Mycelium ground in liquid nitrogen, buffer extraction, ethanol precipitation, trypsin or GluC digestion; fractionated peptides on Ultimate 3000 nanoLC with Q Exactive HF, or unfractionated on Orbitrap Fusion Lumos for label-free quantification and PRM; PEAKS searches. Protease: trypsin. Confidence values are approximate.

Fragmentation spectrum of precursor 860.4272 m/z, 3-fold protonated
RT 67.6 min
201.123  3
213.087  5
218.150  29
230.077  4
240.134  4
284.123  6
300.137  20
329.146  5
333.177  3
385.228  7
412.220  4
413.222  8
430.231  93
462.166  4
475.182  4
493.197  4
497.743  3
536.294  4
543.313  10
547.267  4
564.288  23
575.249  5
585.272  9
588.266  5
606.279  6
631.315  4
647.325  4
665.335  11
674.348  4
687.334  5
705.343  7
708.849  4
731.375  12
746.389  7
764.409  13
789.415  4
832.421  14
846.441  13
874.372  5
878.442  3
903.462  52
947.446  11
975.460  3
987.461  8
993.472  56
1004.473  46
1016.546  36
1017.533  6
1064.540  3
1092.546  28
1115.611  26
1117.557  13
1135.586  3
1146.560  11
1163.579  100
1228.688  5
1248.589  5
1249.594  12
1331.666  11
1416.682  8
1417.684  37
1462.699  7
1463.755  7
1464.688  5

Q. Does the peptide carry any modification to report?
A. No, none.

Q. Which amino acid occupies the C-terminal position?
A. That is lysine (K).

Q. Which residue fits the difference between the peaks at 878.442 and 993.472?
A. Here the gap is 115.030, a match for aspartate (D) with its residue mass of 115.027.

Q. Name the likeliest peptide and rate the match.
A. HAGQGITVNDVAPAMIGDTGMIPDAK (99%)

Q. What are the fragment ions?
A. 201.123 y2-NH3+; 213.087 int PD; 218.150 y2+; 230.077 int ND; 240.134 int APA; 284.123 int PDA; 300.137 int PAM; 329.146 int VND; 333.177 y3+; 412.220 y4-H2O+; 413.222 int PAMI; 430.231 y4+; 536.294 a6+; 543.313 y5+; 547.267 b6-NH3+; 564.288 b6+; 585.272 int PAMIGD; 647.325 b7-H2O+; 665.335 b7+; 674.348 y6+; 708.849 y14++; 731.375 y7+; 746.389 b8-H2O+; 764.409 b8+; 832.421 y8+; 878.442 b9+; 947.446 y9+; 975.460 b10-H2O+; 993.472 b10+; 1004.473 y10+; 1092.546 b11+; 1117.557 y11+; 1135.586 a12+; 1146.560 b12-NH3+; 1163.579 b12+; 1248.589 y12+; 1331.666 b14+; 1416.682 y14+; 1462.699 b15+

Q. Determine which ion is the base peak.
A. The peak at m/z 1163.579 comes from b12+, that is, the first 12 residues (HAGQGITVNDVA), charge 1+.